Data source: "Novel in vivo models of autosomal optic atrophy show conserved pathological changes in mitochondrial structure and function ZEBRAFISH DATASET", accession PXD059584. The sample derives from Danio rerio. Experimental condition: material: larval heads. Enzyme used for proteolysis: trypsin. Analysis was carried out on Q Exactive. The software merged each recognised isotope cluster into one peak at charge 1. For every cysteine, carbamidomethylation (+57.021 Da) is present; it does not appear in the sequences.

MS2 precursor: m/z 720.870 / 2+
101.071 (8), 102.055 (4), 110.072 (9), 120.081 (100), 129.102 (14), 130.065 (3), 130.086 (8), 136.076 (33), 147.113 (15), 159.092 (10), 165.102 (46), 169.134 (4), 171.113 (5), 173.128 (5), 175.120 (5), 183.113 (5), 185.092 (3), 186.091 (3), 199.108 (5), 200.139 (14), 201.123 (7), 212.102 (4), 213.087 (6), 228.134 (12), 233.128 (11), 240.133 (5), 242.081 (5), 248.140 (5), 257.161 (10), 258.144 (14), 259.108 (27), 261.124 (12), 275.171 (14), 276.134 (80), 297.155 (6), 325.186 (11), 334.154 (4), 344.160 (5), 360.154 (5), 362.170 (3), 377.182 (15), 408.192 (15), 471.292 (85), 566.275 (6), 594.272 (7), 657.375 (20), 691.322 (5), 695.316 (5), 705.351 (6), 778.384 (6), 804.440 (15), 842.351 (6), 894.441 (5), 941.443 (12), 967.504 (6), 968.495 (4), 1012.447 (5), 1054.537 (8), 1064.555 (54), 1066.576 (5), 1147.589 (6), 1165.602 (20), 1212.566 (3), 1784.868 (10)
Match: FQTPYFWPVQK [very strong, 99%]
Modifications: none
Formula: C73H97N15O16
Explained intensity: 77%
Cleavages seen: 8 of 10
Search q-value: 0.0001
Protein's organism: Danio rerio
Precursor neutral mass: 1439.725 Da
Order not shown by the fragments: F1-Q2, P8-V9
Matched peaks: Q immonium 101.071; F immonium 120.081; y1-H2O 129.102; y1-NH3 130.086; Y immonium 136.076; y1 147.113; W immonium 159.092; int. TP-CO 171.113; int. TP 199.108; int. VQ-CO 200.139; int. VQ 228.134; int. PY-CO 233.128; a2 248.140; y2-H2O 257.161; y2-NH3 258.144; b2-NH3 259.108; int. PY 261.124; y2 275.171; b2 276.134; int. PVQ 325.186; int. FW 334.154; int. TPY-H2O 344.160; b3-NH3 360.154; int. TPY 362.170; b3 377.182; int. PYF 408.192; y4 471.292; int. PYFW 594.272; y5 657.375; int. PYFWP 691.322; y6 804.440; y7 967.504; y8 1064.555; y9-H2O 1147.589; y9 1165.602